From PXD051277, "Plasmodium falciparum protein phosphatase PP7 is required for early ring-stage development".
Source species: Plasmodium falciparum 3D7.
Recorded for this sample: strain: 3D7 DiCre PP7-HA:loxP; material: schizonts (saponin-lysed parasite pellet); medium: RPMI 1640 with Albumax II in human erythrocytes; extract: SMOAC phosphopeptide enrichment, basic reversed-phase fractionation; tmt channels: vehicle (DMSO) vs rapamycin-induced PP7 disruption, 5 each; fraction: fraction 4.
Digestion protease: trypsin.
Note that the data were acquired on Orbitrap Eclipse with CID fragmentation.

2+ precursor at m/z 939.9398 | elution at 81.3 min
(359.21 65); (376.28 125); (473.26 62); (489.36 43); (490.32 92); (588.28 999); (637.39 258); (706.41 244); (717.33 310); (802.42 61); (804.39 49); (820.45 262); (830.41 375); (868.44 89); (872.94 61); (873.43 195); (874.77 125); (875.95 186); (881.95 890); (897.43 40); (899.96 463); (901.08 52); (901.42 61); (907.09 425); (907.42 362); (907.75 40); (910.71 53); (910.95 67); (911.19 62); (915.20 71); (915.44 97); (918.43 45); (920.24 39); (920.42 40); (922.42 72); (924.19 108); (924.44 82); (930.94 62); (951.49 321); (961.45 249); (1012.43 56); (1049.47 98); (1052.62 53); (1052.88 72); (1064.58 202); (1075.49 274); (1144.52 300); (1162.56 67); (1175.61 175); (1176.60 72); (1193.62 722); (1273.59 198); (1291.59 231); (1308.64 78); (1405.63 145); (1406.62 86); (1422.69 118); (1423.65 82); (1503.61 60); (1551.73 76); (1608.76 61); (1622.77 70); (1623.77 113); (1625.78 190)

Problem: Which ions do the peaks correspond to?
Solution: y1+ +K[TMT6plex] = 376.28 | y2+ +N = 490.32 | y3+ +F = 637.39 | y4+ +S[Phospho] = 804.39 | y5+ +N = 918.43 | y6+ +M = 1049.47 | y7+ +I = 1162.56 | y8+ +E = 1291.59 | y9+ +D = 1406.62 | b1+ +[TMT6plex]-E = 359.21 | b2+ +N = 473.26 | b3+ +D = 588.28 | b4+ +E = 717.33 | b5+ +I = 830.41 | b6+ +M = 961.45 | b7+ +N = 1075.49 | b10+ +S[Phospho]FN = 1503.61 | y4-H3PO4+ = 706.41 | y5-H3PO4+ = 820.45 | y6-H3PO4+ = 951.49 | y7-H3PO4+ = 1064.58 | y8-H3PO4+ = 1193.62 | y8-H2O+ = 1273.59 | y9-H3PO4+ = 1308.64 | y10-H3PO4+ = 1422.69 | b8-H3PO4+ = 1144.52 | b10-H3PO4+ = 1405.63 | a5+ = 802.42 | parent-H2O++ = 930.94

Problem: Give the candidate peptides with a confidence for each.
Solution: [TMT6plex]-ENDEIMNS[Phospho]FNK[TMT6plex]
Assignment confidence: confident